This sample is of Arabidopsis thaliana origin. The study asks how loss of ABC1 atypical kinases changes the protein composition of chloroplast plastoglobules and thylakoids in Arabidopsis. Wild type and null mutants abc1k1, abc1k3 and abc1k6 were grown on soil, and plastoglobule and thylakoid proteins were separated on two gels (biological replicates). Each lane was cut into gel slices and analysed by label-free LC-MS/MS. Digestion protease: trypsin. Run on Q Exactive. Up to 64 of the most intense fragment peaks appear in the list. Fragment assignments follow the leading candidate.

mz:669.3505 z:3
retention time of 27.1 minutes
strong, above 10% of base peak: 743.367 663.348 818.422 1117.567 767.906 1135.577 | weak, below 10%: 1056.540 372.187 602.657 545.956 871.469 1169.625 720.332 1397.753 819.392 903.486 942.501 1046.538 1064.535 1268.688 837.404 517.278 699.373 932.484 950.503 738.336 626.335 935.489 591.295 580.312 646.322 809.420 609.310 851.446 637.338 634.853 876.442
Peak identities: 517.278 y4, 646.322 y5, 743.367 y6, 372.187 y6^2+, 871.469 y7, 942.501 y8, 1056.540 y9, 1169.625 y10, 1268.688 y11, 634.853 y11^2+, 1397.753 y12, 699.373 y12^2+, 767.906 y13^2+, 818.422 y14^2+, 903.486 y16^2+, 602.657 y16^3+, 609.310 b6, 738.336 b7, 837.404 b8, 950.503 b9, 1064.535 b10, 1135.577 b11, 626.335 y11-NH3^2+, 809.420 y14-H2O^2+, 591.295 b6-H2O, 720.332 b7-H2O, 819.392 b8-H2O, 932.484 b9-H2O, 1046.538 b10-H2O, 1117.567 b11-H2O, 663.348 precursor-H2O^3+
Proposed peptides:
* EAGITHEVLNAKPENVER, 99%
Modifications: none
Monoisotopic mass: 2005.0229 Da
Mass error: +3.4 ppm
Neutral mass: 2005.030 Da
Order not shown by the fragments: E1-A2, G3-I4, N15-R18